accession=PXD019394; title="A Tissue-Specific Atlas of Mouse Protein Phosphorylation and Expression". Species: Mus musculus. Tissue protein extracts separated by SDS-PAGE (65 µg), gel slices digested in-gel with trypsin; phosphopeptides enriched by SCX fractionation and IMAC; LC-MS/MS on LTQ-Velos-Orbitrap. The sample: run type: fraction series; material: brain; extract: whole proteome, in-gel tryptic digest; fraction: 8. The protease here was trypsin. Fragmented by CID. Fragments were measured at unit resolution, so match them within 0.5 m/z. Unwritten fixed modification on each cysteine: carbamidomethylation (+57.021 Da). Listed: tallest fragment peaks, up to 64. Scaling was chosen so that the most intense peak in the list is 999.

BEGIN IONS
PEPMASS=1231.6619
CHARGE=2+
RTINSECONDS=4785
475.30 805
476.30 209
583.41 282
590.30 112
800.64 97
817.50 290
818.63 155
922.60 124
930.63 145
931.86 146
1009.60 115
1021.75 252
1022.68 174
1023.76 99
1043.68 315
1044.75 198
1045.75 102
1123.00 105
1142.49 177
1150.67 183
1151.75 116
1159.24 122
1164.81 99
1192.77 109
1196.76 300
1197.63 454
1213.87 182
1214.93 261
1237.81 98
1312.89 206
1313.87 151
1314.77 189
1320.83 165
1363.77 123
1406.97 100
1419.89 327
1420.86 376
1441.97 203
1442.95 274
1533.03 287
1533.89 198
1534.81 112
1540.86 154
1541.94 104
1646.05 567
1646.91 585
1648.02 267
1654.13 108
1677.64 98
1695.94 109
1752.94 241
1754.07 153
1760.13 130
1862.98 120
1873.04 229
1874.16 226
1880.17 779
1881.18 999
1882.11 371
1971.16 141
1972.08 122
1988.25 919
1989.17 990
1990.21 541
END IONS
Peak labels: 475.30: y4, 590.30: y5 +D, 817.50: y7 +NI, 930.63: y8 +I, 1043.68: y9 +L, 1312.89: y12 +GLV, 1441.97: y13 +E, 1540.86: y14 +V, 1654.13: y15 +L, 1880.17: y17 +PE, 583.41: b5, 922.60: b8 +PEL, 1021.75: b9 +V, 1150.67: b10 +E, 1320.83: b12 +GL, 1419.89: b13 +V, 1533.03: b14 +L, 1646.05: b15 +I, 1760.13: b16 +N, 1873.04: b17 +I, 1988.25: b18 +D, 1237.81: y11-H2O, 1971.16: b18-NH3, 476.30: y4 isotope, 818.63: y7 isotope, 1022.68: b9 isotope, 1044.75: y9 isotope, 1151.75: b10 isotope, 1313.87: y12 isotope, 1533.89: b14 isotope, 1541.94: y14 isotope, 1646.91: b15 isotope, 1874.16: b17 isotope, 1881.18: y17 isotope, 1972.08: b18-NH3 isotope, 1989.17: b18 isotope
Call: FALNHPELVEGLVLINIDPCAK - 0.99
Formula: C112H180N28O32S
Calculated mass: 2461.3039 Da
Precursor error: +2.2 ppm
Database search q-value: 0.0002
Protein's organism: Mus musculus
Residues the ladder does not order: F1-H5, P6-E7, G11-L12, P19-K22